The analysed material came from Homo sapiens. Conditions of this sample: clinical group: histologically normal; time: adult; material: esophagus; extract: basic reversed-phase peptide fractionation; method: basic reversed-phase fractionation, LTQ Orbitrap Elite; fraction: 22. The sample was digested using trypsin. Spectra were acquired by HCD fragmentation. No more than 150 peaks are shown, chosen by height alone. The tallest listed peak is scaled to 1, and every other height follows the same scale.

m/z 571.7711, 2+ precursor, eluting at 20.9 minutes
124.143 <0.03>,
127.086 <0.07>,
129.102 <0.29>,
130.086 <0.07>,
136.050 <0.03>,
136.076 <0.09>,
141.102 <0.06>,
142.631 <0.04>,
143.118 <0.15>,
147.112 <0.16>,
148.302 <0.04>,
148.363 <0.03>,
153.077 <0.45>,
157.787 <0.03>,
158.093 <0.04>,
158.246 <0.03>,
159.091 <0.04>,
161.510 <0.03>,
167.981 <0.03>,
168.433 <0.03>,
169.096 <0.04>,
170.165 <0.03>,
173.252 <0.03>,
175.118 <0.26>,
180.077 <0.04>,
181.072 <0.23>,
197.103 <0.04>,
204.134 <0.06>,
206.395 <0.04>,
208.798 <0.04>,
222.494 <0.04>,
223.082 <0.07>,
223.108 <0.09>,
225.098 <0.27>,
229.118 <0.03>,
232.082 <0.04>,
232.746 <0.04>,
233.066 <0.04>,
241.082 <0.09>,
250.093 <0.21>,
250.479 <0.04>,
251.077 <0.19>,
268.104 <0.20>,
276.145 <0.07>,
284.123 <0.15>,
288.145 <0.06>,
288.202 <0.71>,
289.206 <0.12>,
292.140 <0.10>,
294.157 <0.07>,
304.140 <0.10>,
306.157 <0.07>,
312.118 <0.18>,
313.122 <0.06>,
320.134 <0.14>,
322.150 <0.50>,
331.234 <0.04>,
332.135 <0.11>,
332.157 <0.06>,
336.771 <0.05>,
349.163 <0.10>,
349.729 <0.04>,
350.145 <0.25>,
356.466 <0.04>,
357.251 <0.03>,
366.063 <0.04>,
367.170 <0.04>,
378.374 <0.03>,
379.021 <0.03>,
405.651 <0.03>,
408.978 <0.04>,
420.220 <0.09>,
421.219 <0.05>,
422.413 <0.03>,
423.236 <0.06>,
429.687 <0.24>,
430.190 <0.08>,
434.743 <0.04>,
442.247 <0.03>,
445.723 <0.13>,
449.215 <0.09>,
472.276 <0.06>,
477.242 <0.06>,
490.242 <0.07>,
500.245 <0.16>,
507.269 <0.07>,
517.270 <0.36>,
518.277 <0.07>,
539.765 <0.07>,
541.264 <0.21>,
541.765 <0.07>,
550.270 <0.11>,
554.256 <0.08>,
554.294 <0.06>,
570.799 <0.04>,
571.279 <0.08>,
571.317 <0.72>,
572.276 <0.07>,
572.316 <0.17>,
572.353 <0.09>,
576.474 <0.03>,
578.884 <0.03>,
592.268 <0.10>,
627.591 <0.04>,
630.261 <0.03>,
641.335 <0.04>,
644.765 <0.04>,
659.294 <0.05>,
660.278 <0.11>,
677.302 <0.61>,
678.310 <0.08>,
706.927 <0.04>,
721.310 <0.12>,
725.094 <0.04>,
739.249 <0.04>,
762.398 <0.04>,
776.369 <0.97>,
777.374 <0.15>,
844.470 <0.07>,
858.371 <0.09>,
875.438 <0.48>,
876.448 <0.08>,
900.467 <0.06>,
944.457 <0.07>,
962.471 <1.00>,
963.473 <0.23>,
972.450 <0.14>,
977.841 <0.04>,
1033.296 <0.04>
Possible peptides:
- [+43.0058]-HSVVC[+57.0215]PASSR - 99%
Chemical formula: C45H75N17O16S
Calculated monoisotopic mass: 1141.5298 Da
Precursor error: -1.9 ppm
Matched intensity: 40%
Cleavages seen: 7 of 9
Neutral mass: 1141.528 Da
Matched peaks: 141.10 = int. PA-CO, 153.08 = a1, 158.09 = y1-NH3, 169.10 = int. PA, 175.12 = y1, 181.07 = b1, 250.09 = b2-H2O, 268.10 = b2, 332.16 = y3-NH3, 349.16 = b3-H2O, 367.17 = b3, 420.22 = y4, 421.22 = y4 isotope, 500.25 = y5-NH3, 517.27 = y5, 518.28 = y5 isotope, 659.29 = y6-H2O, 660.28 = y6-NH3, 677.30 = y6, 678.31 = y6 isotope, 776.37 = y7, 777.37 = y7 isotope, 875.44 = y8, 876.45 = y8 isotope, 944.46 = y9-H2O, 962.47 = y9, 963.47 = y9 isotope